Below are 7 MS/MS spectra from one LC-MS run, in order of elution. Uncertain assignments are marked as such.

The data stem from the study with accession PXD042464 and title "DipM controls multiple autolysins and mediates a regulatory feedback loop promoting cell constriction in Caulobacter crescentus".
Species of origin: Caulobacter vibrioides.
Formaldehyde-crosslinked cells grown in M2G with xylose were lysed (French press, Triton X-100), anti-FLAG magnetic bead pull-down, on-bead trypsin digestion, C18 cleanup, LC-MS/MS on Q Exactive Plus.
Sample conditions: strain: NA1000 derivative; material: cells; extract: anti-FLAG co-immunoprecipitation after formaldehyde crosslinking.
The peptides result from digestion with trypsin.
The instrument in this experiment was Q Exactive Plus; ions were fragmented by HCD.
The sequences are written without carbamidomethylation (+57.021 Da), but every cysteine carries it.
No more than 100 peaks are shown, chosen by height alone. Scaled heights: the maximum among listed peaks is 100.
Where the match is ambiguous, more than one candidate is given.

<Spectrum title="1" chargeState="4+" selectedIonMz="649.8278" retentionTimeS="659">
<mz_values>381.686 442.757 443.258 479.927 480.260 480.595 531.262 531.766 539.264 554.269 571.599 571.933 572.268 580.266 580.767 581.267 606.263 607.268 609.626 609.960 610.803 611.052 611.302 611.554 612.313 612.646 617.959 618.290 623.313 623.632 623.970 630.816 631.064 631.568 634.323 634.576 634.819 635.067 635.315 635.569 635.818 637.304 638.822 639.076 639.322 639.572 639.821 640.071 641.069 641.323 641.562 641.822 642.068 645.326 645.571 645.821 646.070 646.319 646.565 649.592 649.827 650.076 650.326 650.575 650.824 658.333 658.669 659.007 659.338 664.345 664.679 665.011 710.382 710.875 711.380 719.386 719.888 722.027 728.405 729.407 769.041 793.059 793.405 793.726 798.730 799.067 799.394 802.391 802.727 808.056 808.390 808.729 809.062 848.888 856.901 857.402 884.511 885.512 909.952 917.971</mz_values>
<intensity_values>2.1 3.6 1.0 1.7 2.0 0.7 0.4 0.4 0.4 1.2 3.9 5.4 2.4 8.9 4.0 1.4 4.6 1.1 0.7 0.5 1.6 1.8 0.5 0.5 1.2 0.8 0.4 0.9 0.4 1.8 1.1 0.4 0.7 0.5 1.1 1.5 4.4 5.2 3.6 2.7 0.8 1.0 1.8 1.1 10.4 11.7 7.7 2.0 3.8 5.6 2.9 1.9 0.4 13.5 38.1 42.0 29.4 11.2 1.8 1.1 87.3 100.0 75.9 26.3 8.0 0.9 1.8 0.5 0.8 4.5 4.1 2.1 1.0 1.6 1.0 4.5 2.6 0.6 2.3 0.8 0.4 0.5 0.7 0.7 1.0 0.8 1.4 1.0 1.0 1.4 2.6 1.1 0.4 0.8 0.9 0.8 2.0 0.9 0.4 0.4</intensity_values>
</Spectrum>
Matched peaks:
728.405: y6
884.511: y7
442.757: y7²⁺
719.386: y12²⁺
479.927: y12³⁺
917.971: y16²⁺
612.313: y16³⁺
664.345: y17³⁺
635.569: y22⁴⁺
606.263: b6
381.686: b7²⁺
580.266: b11²⁺
856.901: b16²⁺
571.599: b16³⁺
623.632: b17³⁺
808.056: b22³⁺
710.875: y12-NH3²⁺
645.326: prec-H2O⁴⁺
645.571: prec-NH3⁴⁺
649.827: prec⁴⁺
554.269: internal PQGDR
443.258: y7²⁺ iso1
480.260: y12³⁺ iso1
480.595: y12³⁺ iso2
571.933: b16³⁺ iso1
572.268: b16³⁺ iso2
580.767: b11²⁺ iso1
581.267: b11²⁺ iso2
607.268: b6 iso1
612.646: y16³⁺ iso1
623.970: b17³⁺ iso1
635.818: y22⁴⁺ iso1
645.821: prec-NH3⁴⁺ iso1
646.070: prec-NH3⁴⁺ iso2
646.319: prec-NH3⁴⁺ iso3
650.076: prec⁴⁺ iso1
650.326: prec⁴⁺ iso2
650.575: prec⁴⁺ iso3
664.679: y17³⁺ iso1
665.011: y17³⁺ iso2
711.380: y12-NH3²⁺ iso1
719.888: y12²⁺ iso1
729.407: y6 iso1
808.390: b22³⁺ iso1
808.729: b22³⁺ iso2
809.062: b22³⁺ iso3
857.402: b16²⁺ iso1
885.512: y7 iso1
Proposed peptides: {"GGYRGDRPQGDRPQGDRPQQTVR": "90%"}
Elemental formula: C105H170N42O36
Calculated monoisotopic mass: 2595.2763 Da
Matched intensity: 83%
Backbone bonds with an ion: 7 of 22
Protein's organism: Caulobacter vibrioides
Precursor neutral mass: 2595.282 Da

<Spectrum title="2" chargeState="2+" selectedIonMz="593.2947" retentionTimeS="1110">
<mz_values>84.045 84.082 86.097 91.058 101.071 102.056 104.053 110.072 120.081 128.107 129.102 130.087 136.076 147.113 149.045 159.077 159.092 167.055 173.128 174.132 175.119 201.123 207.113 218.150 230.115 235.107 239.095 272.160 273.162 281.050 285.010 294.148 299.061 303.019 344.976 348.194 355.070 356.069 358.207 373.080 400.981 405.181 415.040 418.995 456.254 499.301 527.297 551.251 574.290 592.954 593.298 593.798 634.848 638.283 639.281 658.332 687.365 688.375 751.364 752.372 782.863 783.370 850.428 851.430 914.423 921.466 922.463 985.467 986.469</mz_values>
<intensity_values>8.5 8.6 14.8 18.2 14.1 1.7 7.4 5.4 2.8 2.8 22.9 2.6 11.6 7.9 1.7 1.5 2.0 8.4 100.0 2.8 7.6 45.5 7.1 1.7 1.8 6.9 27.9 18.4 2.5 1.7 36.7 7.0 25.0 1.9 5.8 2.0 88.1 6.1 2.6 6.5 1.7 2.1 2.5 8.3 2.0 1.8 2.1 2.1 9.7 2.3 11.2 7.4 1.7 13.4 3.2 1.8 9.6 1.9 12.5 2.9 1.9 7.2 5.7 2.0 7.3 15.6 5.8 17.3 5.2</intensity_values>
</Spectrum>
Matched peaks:
147.113: y1
294.148: y2
551.251: y4
638.283: y5
751.364: y6
914.423: y7
985.467: y8
201.123: b2
272.160: b3
129.102: y1-H2O
130.087: y1-NH3
358.207: y3-CH4SO
405.181: y3-NH3
687.365: y6-CH4SO
850.428: y7-CH4SO
921.466: y8-CH4SO
173.128: a2
593.298: prec²⁺
207.113: internal AY-CO
235.107: internal AY
348.194: internal AYI
84.045: imm(E-H2O)
84.082: imm(K-NH3)
86.097: imm(L/I)
101.071: imm(Q)
102.056: imm(E)
104.053: imm(M)
136.076: imm(Y)
174.132: a2 iso1
273.162: b3 iso1
593.798: prec²⁺ iso1
639.281: y5 iso1
688.375: y6-CH4SO iso1
752.372: y6 iso1
851.430: y7-CH4SO iso1
922.463: y8-CH4SO iso1
986.469: y8 iso1
Proposed peptides: {"TVAYISEQM[Oxidation]K": "99%"}
Elemental formula: C51H84N12O18S
Calculated monoisotopic mass: 1184.5747 Da
Matched intensity: 59%
Backbone bonds with an ion: 7 of 9
Protein's organism: Caulobacter vibrioides
Precursor neutral mass: 1184.575 Da

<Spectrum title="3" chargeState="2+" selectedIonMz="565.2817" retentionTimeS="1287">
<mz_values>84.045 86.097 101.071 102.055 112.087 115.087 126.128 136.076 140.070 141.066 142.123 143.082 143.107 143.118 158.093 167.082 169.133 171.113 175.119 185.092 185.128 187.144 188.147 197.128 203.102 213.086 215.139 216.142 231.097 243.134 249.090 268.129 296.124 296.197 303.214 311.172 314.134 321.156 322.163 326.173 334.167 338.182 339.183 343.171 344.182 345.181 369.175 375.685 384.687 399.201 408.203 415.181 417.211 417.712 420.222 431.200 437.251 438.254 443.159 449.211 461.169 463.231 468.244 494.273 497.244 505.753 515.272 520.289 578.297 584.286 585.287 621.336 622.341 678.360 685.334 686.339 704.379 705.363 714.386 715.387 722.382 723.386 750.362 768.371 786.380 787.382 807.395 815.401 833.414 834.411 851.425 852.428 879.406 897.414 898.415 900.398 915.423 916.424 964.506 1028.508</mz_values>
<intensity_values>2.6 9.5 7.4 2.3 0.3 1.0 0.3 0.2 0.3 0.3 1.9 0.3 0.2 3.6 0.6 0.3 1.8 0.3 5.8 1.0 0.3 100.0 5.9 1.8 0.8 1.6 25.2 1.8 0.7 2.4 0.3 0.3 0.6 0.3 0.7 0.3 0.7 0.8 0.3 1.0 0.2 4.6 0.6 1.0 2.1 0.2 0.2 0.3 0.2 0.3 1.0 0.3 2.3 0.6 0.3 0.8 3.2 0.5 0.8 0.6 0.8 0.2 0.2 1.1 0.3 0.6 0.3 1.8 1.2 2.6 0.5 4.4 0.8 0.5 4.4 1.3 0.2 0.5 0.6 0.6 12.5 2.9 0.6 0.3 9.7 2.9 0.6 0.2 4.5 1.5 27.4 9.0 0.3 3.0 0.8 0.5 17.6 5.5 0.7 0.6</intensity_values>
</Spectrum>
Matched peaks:
175.119: y1
338.182: y2
437.251: y3
584.286: y4
685.334: y5
343.171: y5²⁺
786.380: y6
915.423: y7
1028.508: y8
215.139: b2
344.182: b3
158.093: y1-NH3
321.156: y2-NH3
420.222: y3-NH3
520.289: y4-CH4SO
621.336: y5-CH4SO
311.172: y5-CH4SO²⁺
334.167: y5-H2O²⁺
722.382: y6-CH4SO
768.371: y6-H2O
384.687: y6-H2O²⁺
851.425: y7-CH4SO
897.414: y7-H2O
449.211: y7-H2O²⁺
964.506: y8-CH4SO
505.753: y8-H2O²⁺
197.128: b2-H2O
326.173: b3-H2O
187.144: a2
185.092: internal TT-H2O
203.102: internal TT
213.086: internal ET-H2O
231.097: internal ET
243.134: internal LE
249.090: internal TM[Oxidation]
84.045: imm(E-H2O)
86.097: imm(L/I)
102.055: imm(E)
112.087: imm(R-NH3)
136.076: imm(Y)
188.147: a2 iso1
216.142: b2 iso1
339.183: y2 iso1
438.254: y3 iso1
585.287: y4 iso1
622.341: y5-CH4SO iso1
686.339: y5 iso1
723.386: y6-CH4SO iso1
787.382: y6 iso1
852.428: y7-CH4SO iso1
898.415: y7-H2O iso1
916.424: y7 iso1
Proposed peptides: {"TLETTM[Oxidation]VYR": "99%"}
Elemental formula: C48H80N12O17S
Calculated monoisotopic mass: 1128.5485 Da
Matched intensity: 87%
Backbone bonds with an ion: 8 of 8
Protein's organism: Caulobacter vibrioides
Precursor neutral mass: 1128.549 Da

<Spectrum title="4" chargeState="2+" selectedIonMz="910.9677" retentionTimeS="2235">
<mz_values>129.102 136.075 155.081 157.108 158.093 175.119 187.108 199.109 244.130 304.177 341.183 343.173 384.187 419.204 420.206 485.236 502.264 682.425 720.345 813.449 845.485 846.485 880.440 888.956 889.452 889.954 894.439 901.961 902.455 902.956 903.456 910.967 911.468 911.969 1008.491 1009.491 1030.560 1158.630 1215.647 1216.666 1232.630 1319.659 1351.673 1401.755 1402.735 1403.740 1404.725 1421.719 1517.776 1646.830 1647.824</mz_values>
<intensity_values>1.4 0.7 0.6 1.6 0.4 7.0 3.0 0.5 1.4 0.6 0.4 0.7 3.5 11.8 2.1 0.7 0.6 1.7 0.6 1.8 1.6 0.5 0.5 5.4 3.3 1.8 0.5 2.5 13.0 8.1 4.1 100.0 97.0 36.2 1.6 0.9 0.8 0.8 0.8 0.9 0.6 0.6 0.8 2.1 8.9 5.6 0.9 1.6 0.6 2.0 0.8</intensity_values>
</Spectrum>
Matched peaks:
175.119: y1
502.264: y4
813.449: y7
1232.630: y11
1402.735: y13
304.177: b2
419.204: b3
1008.491: b9
1517.776: b14
1646.830: b15
157.108: y1-H2O
158.093: y1-NH3
384.187: y3-NH3
485.236: y4-NH3
901.961: prec-H2O²⁺
902.455: prec-NH3²⁺
910.967: prec²⁺
199.109: internal PT
136.075: imm(Y)
420.206: b3 iso1
902.956: prec-NH3²⁺ iso1
903.456: prec-NH3²⁺ iso2
911.468: prec²⁺ iso1
911.969: prec²⁺ iso2
1009.491: b9 iso1
1403.740: y13 iso1
1647.824: b15 iso1
Proposed peptides: {"RFDGIGQAYPTLTPER": "90%"}
Elemental formula: C81H125N23O25
Calculated monoisotopic mass: 1819.9217 Da
Matched intensity: 91%
Backbone bonds with an ion: 7 of 15
Protein's organism: Caulobacter vibrioides
Precursor neutral mass: 1819.921 Da

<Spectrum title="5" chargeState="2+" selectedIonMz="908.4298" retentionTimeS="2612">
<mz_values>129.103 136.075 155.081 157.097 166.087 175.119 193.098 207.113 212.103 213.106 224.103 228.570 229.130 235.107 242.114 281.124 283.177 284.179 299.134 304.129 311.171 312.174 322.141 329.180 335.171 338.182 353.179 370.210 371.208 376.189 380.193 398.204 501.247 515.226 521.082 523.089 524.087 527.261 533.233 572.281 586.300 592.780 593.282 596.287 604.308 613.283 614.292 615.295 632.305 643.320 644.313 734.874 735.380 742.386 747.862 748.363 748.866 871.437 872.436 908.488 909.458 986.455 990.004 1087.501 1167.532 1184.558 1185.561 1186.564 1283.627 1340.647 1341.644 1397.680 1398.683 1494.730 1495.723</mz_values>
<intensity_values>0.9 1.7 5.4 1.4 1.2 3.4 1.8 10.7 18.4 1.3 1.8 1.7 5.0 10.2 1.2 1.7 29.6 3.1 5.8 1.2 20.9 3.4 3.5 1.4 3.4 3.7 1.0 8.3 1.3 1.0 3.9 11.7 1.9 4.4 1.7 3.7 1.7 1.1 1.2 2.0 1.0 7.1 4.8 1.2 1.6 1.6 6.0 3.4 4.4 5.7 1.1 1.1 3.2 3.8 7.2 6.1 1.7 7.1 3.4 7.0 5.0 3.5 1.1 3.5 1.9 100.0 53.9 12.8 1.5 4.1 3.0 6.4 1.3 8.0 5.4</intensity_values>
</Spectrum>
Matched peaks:
175.119: y1
338.182: y2
501.247: y3
572.281: y4
643.320: y5
742.386: y6
871.437: y7
986.455: y8
1087.501: y9
1184.558: y10
592.780: y10²⁺
1283.627: y11
1340.647: y12
1397.680: y13
1494.730: y14
747.862: y14²⁺
235.107: b2
322.141: b3
533.233: b6
632.305: b7
1167.532: y10-NH3
304.129: b3-H2O
515.226: b6-H2O
614.292: b7-H2O
207.113: a2
604.308: a7
129.103: internal GV-CO
155.081: internal PG
157.097: internal GV
212.103: internal PGG
224.103: internal SPG-H2O
242.114: internal SPG
299.134: internal SPGG
311.171: internal PGGV
613.283: internal PTDEVA
136.075: imm(Y)
213.106: internal PGG iso1
312.174: internal PGGV iso1
593.282: y10²⁺ iso1
615.295: b7-H2O iso1
748.363: y14²⁺ iso1
748.866: y14²⁺ iso2
872.436: y7 iso1
1185.561: y10 iso1
1186.564: y10 iso2
1341.644: y12 iso1
1398.683: y13 iso1
1495.723: y14 iso1
Proposed peptides: {"SFSPGGVPTDEVAAYYR": "99%"}
Elemental formula: C82H118N20O27
Calculated monoisotopic mass: 1814.8475 Da
Matched intensity: 78%
Backbone bonds with an ion: 15 of 16
Protein's organism: Caulobacter vibrioides
Precursor neutral mass: 1814.845 Da

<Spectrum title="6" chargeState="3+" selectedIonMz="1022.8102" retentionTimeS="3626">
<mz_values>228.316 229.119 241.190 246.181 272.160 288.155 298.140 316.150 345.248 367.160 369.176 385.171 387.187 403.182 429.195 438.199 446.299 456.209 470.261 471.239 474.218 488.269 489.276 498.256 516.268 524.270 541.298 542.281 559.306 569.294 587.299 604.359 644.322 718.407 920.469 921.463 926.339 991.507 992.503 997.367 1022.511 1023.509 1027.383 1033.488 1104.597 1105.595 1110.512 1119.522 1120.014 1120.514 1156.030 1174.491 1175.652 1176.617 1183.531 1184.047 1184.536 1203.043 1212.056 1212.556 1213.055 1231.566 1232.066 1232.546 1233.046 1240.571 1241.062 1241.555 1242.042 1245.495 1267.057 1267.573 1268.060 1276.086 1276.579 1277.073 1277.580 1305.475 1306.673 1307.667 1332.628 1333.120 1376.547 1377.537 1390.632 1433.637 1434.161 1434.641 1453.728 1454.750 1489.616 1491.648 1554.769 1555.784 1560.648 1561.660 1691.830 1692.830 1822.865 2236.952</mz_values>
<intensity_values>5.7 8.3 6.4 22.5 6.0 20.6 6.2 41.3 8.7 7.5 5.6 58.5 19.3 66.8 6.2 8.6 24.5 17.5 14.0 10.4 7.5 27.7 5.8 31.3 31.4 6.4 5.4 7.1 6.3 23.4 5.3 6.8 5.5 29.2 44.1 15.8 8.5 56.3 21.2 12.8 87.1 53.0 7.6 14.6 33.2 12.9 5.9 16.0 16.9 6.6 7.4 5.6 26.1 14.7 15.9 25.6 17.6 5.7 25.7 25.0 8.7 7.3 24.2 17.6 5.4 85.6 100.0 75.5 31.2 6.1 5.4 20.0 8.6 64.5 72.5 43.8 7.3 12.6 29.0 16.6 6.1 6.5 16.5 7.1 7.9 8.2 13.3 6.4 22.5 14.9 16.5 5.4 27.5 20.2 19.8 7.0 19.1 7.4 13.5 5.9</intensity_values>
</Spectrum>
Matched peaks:
246.181: y2
345.248: y3
446.299: y4
604.359: y6
718.407: y7
920.469: y9
991.507: y10
1104.597: y11
1306.673: y13
1453.728: y14
1554.769: y15
1691.830: y16
1822.865: y17
1033.488: y19²⁺
1119.522: y21²⁺
1183.531: y23²⁺
1212.056: y24²⁺
1240.571: y25²⁺
1276.086: y26²⁺
1332.628: y27²⁺
1433.637: y29²⁺
288.155: b3
403.182: b4
516.268: b5
587.299: b6
644.322: b7
1110.512: y21-H2O²⁺
1203.043: y24-H2O²⁺
1231.566: y25-H2O²⁺
1232.066: y25-NH3²⁺
1267.573: y26-NH3²⁺
385.171: b4-H2O
498.256: b5-H2O
569.294: b6-H2O
1267.057: b26-NH3²⁺
488.269: a5
559.306: a6
229.119: internal DL
272.160: internal LAS
298.140: internal LSD-H2O
316.150: internal LSD
387.187: internal SDLA
489.276: a5 iso1
992.503: y10 iso1
1105.595: y11 iso1
1120.014: y21²⁺ iso1
1120.514: y21²⁺ iso2
1212.556: y24²⁺ iso1
1213.055: y24²⁺ iso2
1241.062: y25²⁺ iso1
1241.555: y25²⁺ iso2
1276.579: y26²⁺ iso1
1277.073: y26²⁺ iso2
1277.580: y26²⁺ iso3
1307.667: y13 iso1
1333.120: y27²⁺ iso1
1555.784: y15 iso1
1692.830: y16 iso1
Proposed peptides: {"SLSDLAGGGAGDNEMHTFMALASDNSATVVK": "99%"}
Elemental formula: C127H204N36O48S2
Calculated monoisotopic mass: 3065.4070 Da
Matched intensity: 71%
Backbone bonds with an ion: 22 of 30
Protein's organism: Caulobacter vibrioides
Precursor neutral mass: 3065.409 Da

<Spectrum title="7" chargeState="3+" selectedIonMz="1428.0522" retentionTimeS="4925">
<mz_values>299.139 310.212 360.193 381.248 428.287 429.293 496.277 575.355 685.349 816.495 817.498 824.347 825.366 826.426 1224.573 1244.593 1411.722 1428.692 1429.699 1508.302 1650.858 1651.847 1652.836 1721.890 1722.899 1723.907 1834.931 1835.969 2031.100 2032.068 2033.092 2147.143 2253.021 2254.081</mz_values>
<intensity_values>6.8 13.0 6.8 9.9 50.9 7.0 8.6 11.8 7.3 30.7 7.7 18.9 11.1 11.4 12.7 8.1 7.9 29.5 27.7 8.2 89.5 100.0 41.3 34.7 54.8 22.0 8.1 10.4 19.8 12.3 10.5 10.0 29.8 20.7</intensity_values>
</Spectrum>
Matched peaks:
428.287: y4
575.355: y5
816.495: y8
1650.858: y16
1721.890: y17
2031.100: y20
310.212: internal PVI
360.193: internal PVY
381.248: internal PVIA
429.293: y4 iso1
817.498: y8 iso1
1722.899: y17 iso1
1723.907: y17 iso2
Proposed peptides: {"AISDGATQKEGLEQPVYYWDPVIAPSGMALYDGALFPALK": "60%"}
Precursor neutral mass: 4281.135 Da